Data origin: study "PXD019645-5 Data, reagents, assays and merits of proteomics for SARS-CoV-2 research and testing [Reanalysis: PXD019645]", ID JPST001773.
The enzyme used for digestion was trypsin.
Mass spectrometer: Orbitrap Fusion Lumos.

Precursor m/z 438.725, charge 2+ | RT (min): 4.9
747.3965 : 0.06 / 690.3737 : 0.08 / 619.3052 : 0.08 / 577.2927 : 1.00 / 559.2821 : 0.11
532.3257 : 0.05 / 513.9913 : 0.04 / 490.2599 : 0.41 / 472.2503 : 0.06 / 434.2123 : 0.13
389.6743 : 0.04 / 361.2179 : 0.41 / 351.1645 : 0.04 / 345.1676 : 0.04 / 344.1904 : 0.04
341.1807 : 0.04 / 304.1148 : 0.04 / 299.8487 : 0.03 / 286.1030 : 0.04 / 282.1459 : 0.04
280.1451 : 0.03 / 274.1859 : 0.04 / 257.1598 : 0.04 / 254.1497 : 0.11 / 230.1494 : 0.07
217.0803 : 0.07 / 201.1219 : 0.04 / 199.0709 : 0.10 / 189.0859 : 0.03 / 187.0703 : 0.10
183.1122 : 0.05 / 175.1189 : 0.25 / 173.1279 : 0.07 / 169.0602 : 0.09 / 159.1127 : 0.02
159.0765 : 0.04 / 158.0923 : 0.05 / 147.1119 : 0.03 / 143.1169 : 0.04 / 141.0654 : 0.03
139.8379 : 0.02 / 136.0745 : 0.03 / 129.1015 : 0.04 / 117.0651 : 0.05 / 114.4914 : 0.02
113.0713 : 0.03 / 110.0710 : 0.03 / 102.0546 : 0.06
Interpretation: EGLSESVR (99%)
Mods: none; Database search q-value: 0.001; Measured neutral mass: 875.435 Da; Stretches of unproven order: none
Matched peaks: 102.0546 is a1 | 158.0923 is y1-NH3 | 159.0765 is a2 | 169.0602 is b2-H2O | 173.1279 is LS-CO internal | 175.1189 is y1 | 183.1122 is LS-H2O internal | 187.0703 is b2 | 189.0859 is SE-CO internal | 199.0709 is SE-H2O internal | 201.1219 is LS internal | 217.0803 is SE internal | 257.1598 is y2-NH3 | 274.1859 is y2 | 280.1451 is y5-H2O 2+ | 282.1459 is b3-H2O | 286.1030 is SES-H2O internal | 304.1148 is SES internal | 344.1904 is y3-NH3 | 361.2179 is y3 | 472.2503 is y4-H2O | 490.2599 is y4 | 559.2821 is y5-H2O | 577.2927 is y5 | 690.3737 is y6 | 747.3965 is y7